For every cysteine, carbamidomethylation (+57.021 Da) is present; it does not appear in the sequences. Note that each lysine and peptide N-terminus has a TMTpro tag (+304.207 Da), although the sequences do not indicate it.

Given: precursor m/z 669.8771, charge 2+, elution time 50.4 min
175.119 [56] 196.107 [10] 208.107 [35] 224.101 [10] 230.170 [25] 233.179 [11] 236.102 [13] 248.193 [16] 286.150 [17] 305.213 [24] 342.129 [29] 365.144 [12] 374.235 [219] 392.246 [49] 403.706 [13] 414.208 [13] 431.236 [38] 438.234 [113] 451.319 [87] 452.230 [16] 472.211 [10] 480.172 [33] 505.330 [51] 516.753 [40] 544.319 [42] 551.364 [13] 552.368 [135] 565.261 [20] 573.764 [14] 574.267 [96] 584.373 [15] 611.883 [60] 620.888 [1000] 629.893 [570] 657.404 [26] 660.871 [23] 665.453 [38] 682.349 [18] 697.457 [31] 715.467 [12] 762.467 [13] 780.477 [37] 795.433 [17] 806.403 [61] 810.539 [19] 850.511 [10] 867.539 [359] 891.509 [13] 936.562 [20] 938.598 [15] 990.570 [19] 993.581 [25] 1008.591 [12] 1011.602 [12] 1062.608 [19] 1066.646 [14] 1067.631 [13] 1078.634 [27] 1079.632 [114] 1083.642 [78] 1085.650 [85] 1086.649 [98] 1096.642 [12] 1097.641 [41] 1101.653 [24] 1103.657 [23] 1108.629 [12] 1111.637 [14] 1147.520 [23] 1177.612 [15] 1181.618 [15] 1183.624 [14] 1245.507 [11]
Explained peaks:
y1 +R 175.119
y4 +GAQ 431.236
y5 +L 544.319
y6 +L 657.404
y8 +PL 867.539
b1 +S(ph) 472.211
b3 +PL 682.349
b4 +L 795.433
y2-NH3 286.150
y4-NH3 414.208
y8-NH3 850.511
b3-H3PO4 584.373
b4-H3PO4 697.457
b5-H3PO4 810.539
b7-H3PO4 938.598
parent-H3PO4^2 620.888
parent-H2O^2 660.871
cleaved tag 305.213
Rank 1: S(ph)PLLLGAQR - confident, 99%
Mods: phosphorylation on S1
Chemical formula: C50[13C]7H101N14[15N]2O18P
Mass error: +0.3 ppm
Bond coverage: 5 of 8
Source protein: Rho guanine nucleotide exchange factor 26 (ARHGEF26, Q96DR7)
Protein's organism: Homo sapiens
Neutral mass: 1337.740 Da

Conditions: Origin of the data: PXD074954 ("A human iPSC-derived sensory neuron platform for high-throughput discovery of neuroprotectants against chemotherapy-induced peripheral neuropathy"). The sample material stems from Homo sapiens. Digest: trypsin. MS2 spectra: HCD, acquired on Orbitrap Ascend.